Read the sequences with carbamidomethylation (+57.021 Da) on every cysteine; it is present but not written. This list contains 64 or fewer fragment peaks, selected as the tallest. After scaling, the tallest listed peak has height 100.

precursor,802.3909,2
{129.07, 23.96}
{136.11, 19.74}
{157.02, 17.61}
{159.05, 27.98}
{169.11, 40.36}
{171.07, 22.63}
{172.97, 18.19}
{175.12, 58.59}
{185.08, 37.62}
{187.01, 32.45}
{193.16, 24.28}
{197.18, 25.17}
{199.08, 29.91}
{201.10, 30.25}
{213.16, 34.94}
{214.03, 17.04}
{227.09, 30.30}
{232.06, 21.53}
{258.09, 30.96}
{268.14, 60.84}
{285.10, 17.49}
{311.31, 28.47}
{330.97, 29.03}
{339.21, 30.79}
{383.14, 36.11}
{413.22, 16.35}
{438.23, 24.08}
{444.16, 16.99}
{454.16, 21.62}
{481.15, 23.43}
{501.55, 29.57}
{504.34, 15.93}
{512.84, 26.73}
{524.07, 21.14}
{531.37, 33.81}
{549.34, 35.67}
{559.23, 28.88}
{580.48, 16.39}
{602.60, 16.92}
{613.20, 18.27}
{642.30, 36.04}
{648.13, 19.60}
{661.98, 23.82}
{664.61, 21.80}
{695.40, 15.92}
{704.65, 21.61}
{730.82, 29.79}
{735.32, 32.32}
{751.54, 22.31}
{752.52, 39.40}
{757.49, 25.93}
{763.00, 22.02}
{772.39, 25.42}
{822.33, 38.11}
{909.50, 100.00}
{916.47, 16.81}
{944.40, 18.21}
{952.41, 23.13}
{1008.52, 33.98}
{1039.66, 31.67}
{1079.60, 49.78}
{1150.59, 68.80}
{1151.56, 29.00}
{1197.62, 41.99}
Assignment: DAAPVAAVSSADLCTR
Assignment confidence: 99%
Chemical formula: C65H110N20O25S
Calculated monoisotopic mass: 1602.7672 Da
Cleavages seen: 10 of 15
Peak annotations:
909.50 → y8
1150.59 → y11
175.12 → y1
1079.60 → y10
169.11 → b2-H2O
822.33 → y7
549.34 → y4
1008.52 → y9
187.01 → b2
735.32 → y6
258.09 → b3
1151.56 → y11 iso1
159.05 → a2
454.16 → b5
695.40 → b8

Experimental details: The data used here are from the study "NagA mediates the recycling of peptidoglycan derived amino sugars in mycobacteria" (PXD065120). Derived from Mycolicibacterium smegmatis. Experimental condition: material: whole cells; medium: Middlebrook 7H9; time: mid-exponential phase (OD600 0.8); genotype: nagA deletion mutant. Protein digestion was performed with trypsin. The data come from Orbitrap Fusion. Expect fragment mass errors of up to 0.5 m/z.